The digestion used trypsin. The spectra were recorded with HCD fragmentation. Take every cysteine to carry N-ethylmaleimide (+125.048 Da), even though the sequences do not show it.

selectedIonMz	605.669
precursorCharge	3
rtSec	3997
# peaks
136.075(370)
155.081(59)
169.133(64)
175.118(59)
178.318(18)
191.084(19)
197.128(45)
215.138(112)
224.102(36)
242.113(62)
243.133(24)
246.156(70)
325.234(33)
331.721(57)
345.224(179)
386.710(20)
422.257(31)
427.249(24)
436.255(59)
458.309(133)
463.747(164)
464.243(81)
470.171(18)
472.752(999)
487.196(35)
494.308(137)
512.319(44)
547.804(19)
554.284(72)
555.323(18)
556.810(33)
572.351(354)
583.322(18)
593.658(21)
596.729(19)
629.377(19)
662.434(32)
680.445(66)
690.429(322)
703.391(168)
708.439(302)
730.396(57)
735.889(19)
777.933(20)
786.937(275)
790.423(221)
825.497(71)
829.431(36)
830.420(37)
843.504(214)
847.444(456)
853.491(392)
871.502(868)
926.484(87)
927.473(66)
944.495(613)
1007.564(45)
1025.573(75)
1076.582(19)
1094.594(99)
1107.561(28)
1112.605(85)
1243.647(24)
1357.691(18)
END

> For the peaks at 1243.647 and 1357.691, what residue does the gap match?
Measured gap 114.044 versus residue mass 114.043: a match to asparagine (N).

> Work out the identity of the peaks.
136.08: Y immonium; 155.08: int PG; 169.13: int PV-CO; 175.12: y1; 197.13: int PV; 215.14: a2; 224.10: int PGS-H2O; 242.11: int PGS; 243.13: b2; 246.16: y2; 345.22: y3; 386.71: y7-H2O 2+; 427.25: b7-H2O 2+; 436.26: b7 2+; 458.31: y4; 463.75: y9-H2O 2+; 464.24: y9-NH3 2+; 472.75: y9 2+; 487.20: int PGSMN; 494.31: b4-H2O; 512.32: b4; 547.80: b10-H2O 2+; 554.28: y10 2+; 555.32: y5-NH3; 556.81: b10 2+; 572.35: y5; 680.45: a6; 690.43: b6-H2O; 703.39: y6; 708.44: b6; 730.40: y13 2+; 735.89: b13 2+; 777.93: y14-H2O 2+; 786.94: y14 2+; 790.42: y7; 829.43: y8-H2O; 830.42: y8-NH3; 843.50: a7; 847.44: y8; 853.49: b7-H2O; 871.50: b7; 926.48: y9-H2O; 927.47: y9-NH3; 944.50: y9; 1007.56: b9-H2O; 1025.57: b9; 1094.59: b10-H2O; 1107.56: y10; 1112.61: b10; 1243.65: b11; 1357.69: b12

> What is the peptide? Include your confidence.
ELLRPVYPGSMNLVAR
Confidence: confident, 99%
Not ruled out: none close

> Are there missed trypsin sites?
Missed cleavages: none.

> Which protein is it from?
RHTO0S13e05138g1_1 (RHTO0S_13e05138g, A0A061BCJ7, Rhodotorula toruloides), residues 536 to 551 (not unique: other genes encoding it, 1).

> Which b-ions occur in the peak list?
b2, b4, b6, b7, b9, b10, b11, b12 and b13.

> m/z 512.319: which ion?
m/z 512.319 is assigned as b4, that is, the first 4 residues (ELLR), charge 1+.